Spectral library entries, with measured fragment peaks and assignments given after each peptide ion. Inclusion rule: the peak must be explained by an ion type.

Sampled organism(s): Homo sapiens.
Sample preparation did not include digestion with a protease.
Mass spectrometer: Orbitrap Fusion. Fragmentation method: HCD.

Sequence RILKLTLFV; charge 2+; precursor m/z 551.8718
84.081 379 (K-NH3 immonium)
86.097 665 (L/I immonium)
120.081 999 (F immonium)
265.157 175 (y2)
303.729 84 (b5-H2O++)
354.254 42 (b6-H2O++)
355.282 55 (a3)
383.280 87 (b3)
419.801 41 (b7++)
484.331 52 (b8-H2O++)
493.336 47 (b8++)
511.376 136 (b4)
596.465 116 (a5)
624.461 111 (b5)
697.511 50 (a6)
707.498 106 (b6-H2O)
725.510 79 (b6)
810.599 137 (a7)
838.595 121 (b7)
Probability: 99%